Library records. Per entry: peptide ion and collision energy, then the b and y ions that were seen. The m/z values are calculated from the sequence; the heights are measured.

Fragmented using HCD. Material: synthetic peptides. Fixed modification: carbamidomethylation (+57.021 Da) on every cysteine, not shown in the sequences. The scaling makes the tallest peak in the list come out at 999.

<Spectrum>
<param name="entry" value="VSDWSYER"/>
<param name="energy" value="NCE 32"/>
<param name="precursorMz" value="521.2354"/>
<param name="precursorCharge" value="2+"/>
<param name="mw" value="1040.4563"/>
<mz>175.119 187.108 302.135 304.162 370.672 467.225 554.257 740.336 855.363 942.395</mz>
<height>196 247 77 44 28 154 616 758 849 999</height>
<ann>"y1+" "b2+" "b3+" "y2+" "y5++" "y3+" "y4+" "y5+" "y6+" "y7+"</ann>
</Spectrum>

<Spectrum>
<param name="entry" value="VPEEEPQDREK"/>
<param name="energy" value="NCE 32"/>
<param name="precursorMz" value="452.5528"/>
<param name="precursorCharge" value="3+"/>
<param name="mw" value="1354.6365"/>
<mz>147.113 197.128 216.632 386.701 432.257 451.222 515.744 547.283 580.265 584.256 628.791 675.342 772.395 901.437 1030.480 1159.523</mz>
<height>146 64 101 762 208 53 253 292 504 48 828 175 999 191 278 117</height>
<ann>"y1+" "b2+" "y3++" "y6++" "y3+" "y7++" "y8++" "y4+" "y9++" "b5+" "y10++" "y5+" "y6+" "y7+" "y8+" "y9+"</ann>
</Spectrum>

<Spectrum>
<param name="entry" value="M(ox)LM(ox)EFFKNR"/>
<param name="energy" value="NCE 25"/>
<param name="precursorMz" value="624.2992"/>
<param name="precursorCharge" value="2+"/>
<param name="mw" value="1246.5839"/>
<mz>175.119 261.127 289.162 408.162 417.257 494.239 537.205 550.781 564.325 684.273 711.394 831.342 840.436 959.437 987.472 1073.479 1100.556</mz>
<height>303 556 595 492 463 945 319 320 765 208 800 163 891 52 999 81 84</height>
<ann>"y1+" "b2+" "y2+" "b3+" "y3+" "y7++" "b4+" "y8++" "y4+" "b5+" "y5+" "b6+" "y6+" "b7+" "y7+" "b8+" "y8+"</ann>
</Spectrum>

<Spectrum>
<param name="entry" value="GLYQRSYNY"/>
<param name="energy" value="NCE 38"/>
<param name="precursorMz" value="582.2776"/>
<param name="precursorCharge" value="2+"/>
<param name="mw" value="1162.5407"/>
<mz>171.113 182.081 296.124 334.176 459.187 462.235 618.336 702.321 705.368 830.379 868.431 982.474 993.442</mz>
<height>239 558 188 86 14 23 279 401 278 880 232 343 999</height>
<ann>"b2+" "y1+" "y2+" "b3+" "y3+" "b4+" "b5+" "y5+" "b6+" "y6+" "b7+" "b8+" "y7+"</ann>
</Spectrum>

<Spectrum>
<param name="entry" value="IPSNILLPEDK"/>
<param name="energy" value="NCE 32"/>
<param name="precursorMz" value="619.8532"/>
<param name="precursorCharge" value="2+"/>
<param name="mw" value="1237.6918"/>
<mz>147.113 211.144 262.140 298.176 391.182 412.219 488.235 525.303 563.311 601.319 638.387 714.403 751.471 827.487 941.530 977.567 1028.562 1092.594 1125.615</mz>
<height>235 108 274 38 27 304 999 241 925 317 243 414 52 107 149 17 358 10 159</height>
<ann>"y1+" "b2+" "y2+" "b3+" "y3+" "b4+" "y4+" "b5+" "y10++" "y5+" "b6+" "y6+" "b7+" "y7+" "y8+" "b9+" "y9+" "b10+" "y10+"</ann>
</Spectrum>

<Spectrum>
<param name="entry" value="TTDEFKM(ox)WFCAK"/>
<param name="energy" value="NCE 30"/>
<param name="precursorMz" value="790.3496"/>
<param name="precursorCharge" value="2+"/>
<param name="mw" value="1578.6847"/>
<mz>147.113 203.103 218.150 318.130 378.181 447.172 493.733 525.249 567.267 594.241 631.788 681.778 689.302 711.328 722.336 739.826 858.364 869.371 986.459 1055.450 1133.527 1202.519 1262.570 1362.549 1377.597 1433.586</mz>
<height>511 485 587 365 999 625 119 625 213 282 296 27 728 671 128 359 775 203 558 132 455 140 180 42 265 35</height>
<ann>"y1+" "b2+" "y2+" "b3+" "y3+" "b4+" "y7++" "y4+" "y8++" "b5+" "y9++" "b10++" "y10++" "y5+" "b6+" "y11++" "y6+" "b7+" "y7+" "b8+" "y8+" "b9+" "y9+" "b10+" "y10+" "b11+"</ann>
</Spectrum>

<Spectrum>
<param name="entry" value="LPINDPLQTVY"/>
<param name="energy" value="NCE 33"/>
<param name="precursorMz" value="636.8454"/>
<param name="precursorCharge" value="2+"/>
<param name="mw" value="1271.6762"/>
<mz>182.081 211.144 281.150 324.228 553.298 650.351 763.435 891.493 992.541</mz>
<height>841 92 146 51 502 323 999 361 202</height>
<ann>"y1+" "b2+" "y2+" "b3+" "b5+" "b6+" "b7+" "b8+" "b9+"</ann>
</Spectrum>

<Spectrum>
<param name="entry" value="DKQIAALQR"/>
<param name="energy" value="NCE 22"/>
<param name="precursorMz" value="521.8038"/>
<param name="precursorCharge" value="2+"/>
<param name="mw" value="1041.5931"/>
<mz>175.119 244.129 279.672 303.178 372.188 400.243 416.262 464.290 485.272 487.299 556.309 558.336 627.346 671.420 740.430 799.478 868.489</mz>
<height>100 748 6 100 448 94 153 706 415 367 174 999 74 783 40 889 42</height>
<ann>"y1+" "b2+" "y5++" "y2+" "b3+" "y7++" "y3+" "y8++" "b4+" "y4+" "b5+" "y5+" "b6+" "y6+" "b7+" "y7+" "b8+"</ann>
</Spectrum>

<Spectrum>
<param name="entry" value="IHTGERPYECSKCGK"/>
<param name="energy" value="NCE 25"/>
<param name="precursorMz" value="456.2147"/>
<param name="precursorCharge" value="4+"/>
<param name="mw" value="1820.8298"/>
<mz>147.113 204.134 246.634 251.150 290.150 347.685 352.198 364.165 370.165 376.832 415.189 428.866 434.686 477.743 490.887 492.260 516.218 524.570 538.262 540.242 559.249 564.744 570.256 579.292 622.280 642.795 665.796 707.316 735.827 739.323 786.351 868.365</mz>
<height>12 9 4 209 8 18 19 30 33 6 2 7 4 9 86 16 3 999 3 2 41 46 415 25 10 11 4 17 59 17 31 4</height>
<ann>"y1+" "y2+" "y4++" "b2+" "y5++" "b6++" "b3+" "y3+" "y6++" "y9+++" "b10+++" "y10+++" "y7++" "b8++" "y12+++" "y4+" "y8++" "y13+++" "b5+" "b13+++" "b14+++" "y9++" "y14+++" "y5+" "b10++" "y10++" "b11++" "y11++" "y12++" "y6+" "y13++" "y7+"</ann>
</Spectrum>